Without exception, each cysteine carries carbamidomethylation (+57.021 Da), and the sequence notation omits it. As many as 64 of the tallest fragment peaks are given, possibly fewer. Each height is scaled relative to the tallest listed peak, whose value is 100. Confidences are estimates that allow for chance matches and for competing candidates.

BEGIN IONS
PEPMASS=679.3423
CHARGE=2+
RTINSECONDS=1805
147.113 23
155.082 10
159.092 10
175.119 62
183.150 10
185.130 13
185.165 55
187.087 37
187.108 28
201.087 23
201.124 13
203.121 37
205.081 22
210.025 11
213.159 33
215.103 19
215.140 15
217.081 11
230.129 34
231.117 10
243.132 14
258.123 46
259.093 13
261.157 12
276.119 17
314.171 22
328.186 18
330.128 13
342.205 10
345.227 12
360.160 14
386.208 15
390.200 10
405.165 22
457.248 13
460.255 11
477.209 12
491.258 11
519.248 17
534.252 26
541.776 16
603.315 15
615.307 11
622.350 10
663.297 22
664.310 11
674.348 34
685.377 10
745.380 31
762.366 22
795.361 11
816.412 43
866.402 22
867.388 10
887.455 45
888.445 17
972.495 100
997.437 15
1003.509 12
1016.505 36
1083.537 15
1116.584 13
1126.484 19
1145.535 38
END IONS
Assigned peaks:
| m/z | ion |
|---|---|
| 147.113 | y1 |
| 159.092 | Imm-W |
| 230.129 | a2 |
| 258.123 | b2 |
| 261.157 | y2 |
| 342.205 | internal LVE |
| 390.200 | y3 |
| 534.252 | y5 |
| 541.776 | y10-H2O 2+ |
| 663.297 | y6 |
| 762.366 | y7 |
| 972.495 | y9 |
| 1083.537 | y10-NH3 |
Peptide: AWQPLVEGSENK
Conf.: 0.99
Runners-up: none
Modified residues: none
Elemental formula: C60H92N16O20
Error: +2.0 ppm
Backbone bonds with an ion: 8 of 11
Protein: Supervillin (SVIL, O95425)
Position in protein: 930-941
Stretches of unproven order: A1-W2, P4-L5, G8-S9

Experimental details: The sample under study is from Homo sapiens. Sample details: strain: HEK293T; material: cells; genotype: overexpression of GFP-USF2; treatment: GFP-Trap pull-down (bait GFP-USF2); extract: GFP-Trap eluate. The proteins underwent trypsin digestion. For these measurements the instrument was Orbitrap Exploris 240 and fragmentation was done by HCD.